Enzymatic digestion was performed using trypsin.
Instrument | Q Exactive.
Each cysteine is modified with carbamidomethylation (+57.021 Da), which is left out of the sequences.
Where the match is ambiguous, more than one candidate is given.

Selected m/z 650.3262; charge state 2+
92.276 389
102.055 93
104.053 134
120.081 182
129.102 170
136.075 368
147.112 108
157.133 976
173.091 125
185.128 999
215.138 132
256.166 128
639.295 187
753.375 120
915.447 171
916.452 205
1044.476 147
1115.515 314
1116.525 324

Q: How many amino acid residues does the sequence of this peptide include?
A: Length: 11 residues.

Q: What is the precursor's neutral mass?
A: First m/z − 1.00728, then × 2: 1298.638 Da.

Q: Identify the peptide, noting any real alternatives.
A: ALAEYIFDTEK
Assignment confidence: 0.99

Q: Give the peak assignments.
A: 147.112 = y1, 639.295 = y5, 915.447 = y7, 1044.476 = y8, 1115.515 = y9, 185.128 = b2, 256.166 = b3, 129.102 = y1-H2O, 157.133 = a2, 102.055 = imm E, 120.081 = imm F, 136.075 = imm Y, 1116.525 = y9 isotope